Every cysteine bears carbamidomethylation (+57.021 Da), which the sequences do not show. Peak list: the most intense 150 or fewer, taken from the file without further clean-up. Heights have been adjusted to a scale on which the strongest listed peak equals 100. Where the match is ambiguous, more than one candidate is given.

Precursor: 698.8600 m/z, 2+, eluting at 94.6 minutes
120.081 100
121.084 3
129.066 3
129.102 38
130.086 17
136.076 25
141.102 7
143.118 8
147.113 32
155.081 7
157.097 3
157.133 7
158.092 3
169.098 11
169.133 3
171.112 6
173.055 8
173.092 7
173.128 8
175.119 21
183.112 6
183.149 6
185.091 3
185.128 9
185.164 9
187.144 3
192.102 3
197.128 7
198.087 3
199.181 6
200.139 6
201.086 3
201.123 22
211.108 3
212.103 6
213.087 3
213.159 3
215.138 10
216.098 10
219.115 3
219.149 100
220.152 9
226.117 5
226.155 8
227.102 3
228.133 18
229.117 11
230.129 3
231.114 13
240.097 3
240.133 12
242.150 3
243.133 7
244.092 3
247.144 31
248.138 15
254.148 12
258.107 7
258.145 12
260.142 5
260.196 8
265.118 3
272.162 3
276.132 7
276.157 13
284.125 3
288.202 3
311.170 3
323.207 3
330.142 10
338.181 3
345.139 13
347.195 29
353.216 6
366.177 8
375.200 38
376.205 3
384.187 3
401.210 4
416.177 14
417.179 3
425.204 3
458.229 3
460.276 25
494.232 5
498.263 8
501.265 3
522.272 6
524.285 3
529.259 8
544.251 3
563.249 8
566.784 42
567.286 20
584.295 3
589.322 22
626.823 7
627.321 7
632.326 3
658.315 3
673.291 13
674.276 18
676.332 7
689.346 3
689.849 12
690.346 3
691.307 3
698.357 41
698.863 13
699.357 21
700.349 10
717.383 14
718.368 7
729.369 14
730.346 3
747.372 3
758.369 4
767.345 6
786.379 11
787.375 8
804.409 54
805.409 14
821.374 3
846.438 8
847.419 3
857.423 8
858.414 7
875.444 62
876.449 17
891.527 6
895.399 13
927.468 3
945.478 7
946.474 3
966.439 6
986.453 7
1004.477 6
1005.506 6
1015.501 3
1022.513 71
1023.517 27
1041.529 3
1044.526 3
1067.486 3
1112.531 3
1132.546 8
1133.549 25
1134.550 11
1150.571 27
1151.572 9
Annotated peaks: 120.081 is imm(F), 121.084 is imm(F) iso1, 129.102 is y1-H2O, 130.086 is y1-NH3, 147.113 is y1, 157.133 is int. LA-CO, 173.092 is int. AE-CO, 185.128 is int. LA, 198.087 is int. SQ-H2O, 200.139 is int. VQ-CO, 201.086 is int. AE, 215.138 is int. EL-CO, 216.098 is int. SQ, 219.149 is a2, 220.152 is a2 iso1, 228.133 is int. VQ, 240.097 is int. QE-H2O, 243.133 is int. EL, 247.144 is b2, 248.138 is int. QF-CO, 258.107 is int. QE, 258.145 is y2-H2O, 276.132 is int. QF, 276.157 is y2, 345.139 is int. SQE, 347.195 is y3, 375.200 is b3, 376.205 is b3 iso1, 416.177 is int. ASQE, 417.179 is int. ASQE iso1, 460.276 is y4, 522.272 is b4, 566.784 is y10-H2O++, 567.286 is y10-H2O++ iso1, 589.322 is y5, 689.849 is parent-H2O++, 690.346 is parent-H2O++ iso1, 717.383 is y6, 804.409 is y7, 805.409 is y7 iso1, 858.414 is y8-NH3, 875.444 is y8, 876.449 is y8 iso1, 1022.513 is y9, 1023.517 is y9 iso1, 1133.549 is y10-NH3, 1134.550 is y10-NH3 iso1, 1150.571 is y10, 1151.572 is y10 iso1
Rank 1: FVQFASQELAEK
ID confidence: toss-up, 45%
Competing matches: FVQFASQEIAEK [toss-up, 45%]
These differ only by I and L, which have the same mass.
Neutral mass: 1395.705 Da

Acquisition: The origin of the sample is Homo sapiens. Fragmentation type: HCD.